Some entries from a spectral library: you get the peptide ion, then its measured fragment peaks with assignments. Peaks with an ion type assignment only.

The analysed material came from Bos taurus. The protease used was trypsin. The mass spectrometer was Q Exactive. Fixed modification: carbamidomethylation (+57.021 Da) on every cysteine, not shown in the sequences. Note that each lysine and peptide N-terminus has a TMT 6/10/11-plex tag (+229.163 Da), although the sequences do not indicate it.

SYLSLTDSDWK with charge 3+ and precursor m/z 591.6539
136.0756 27 immonium Y
159.0916 55 immonium W
173.1284 8 internal-LS-CO
175.0711 5 internal-DS-CO
185.0557 4 internal-DS-H2O
187.1431 5 internal-LT-CO
189.0869 6 internal-TD-CO
197.1281 6 internal-LT-H2O
201.1228 7 internal-LS
203.0664 5 internal-DS
215.1384 5 internal-LT
217.0820 15 internal-TD
230.1702 57 whole tag
273.1678 17 y2-NH3 2+
317.2026 16 b1
376.2757 100 y1
452.2694 7 a2
480.2657 36 b2
562.3549 65 y2
565.3568 10 a3
593.3494 37 b3
652.3860 7 a4
662.3704 41 b4-H2O
677.3819 19 y3
680.3813 67 b4
764.4152 15 y4
775.4554 9 b5-H2O
793.4669 16 b5
879.4359 10 y5
894.5058 4 b6
980.4812 4 y6
1009.5437 6 b7
1211.6017 6 b9
Confidence: 99%

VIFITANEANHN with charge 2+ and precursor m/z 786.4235
102.0549 7 immonium E
110.0711 100 immonium H
120.0806 37 immonium F
230.1702 97 whole tag
244.0936 4 internal-NE
252.1092 12 y2-H2O
253.0919 5 y2-NH3
270.1194 26 y2
301.2434 16 a1
329.2383 32 b1
367.1363 5 y3-NH3
384.1634 5 y3
438.1748 4 y4-NH3
442.3221 22 b2
589.3911 23 b3
702.4815 18 b4
777.4208 4 parent-H2O 2+
777.9094 13 parent-NH3 2+
803.5266 9 b5
874.5681 5 b6
988.6022 8 b7
1117.6544 7 b8
1188.6891 6 b9
1302.7256 6 b10
Confidence: 99%

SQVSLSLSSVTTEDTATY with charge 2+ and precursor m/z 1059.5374
136.0753 20 immonium Y
182.0813 9 y1
230.1699 100 whole tag
283.1280 14 y2
445.2562 11 b2
544.3282 21 b3
631.3632 22 b4
744.4448 32 b5
813.4645 18 b6-H2O
831.4724 35 b6
926.5426 12 b7-H2O
944.5637 20 b7
1031.5967 21 b8
1100.6101 24 b9-H2O
1118.6292 16 b9
1199.6740 21 b10-H2O
1217.6952 10 b10
Confidence: 99%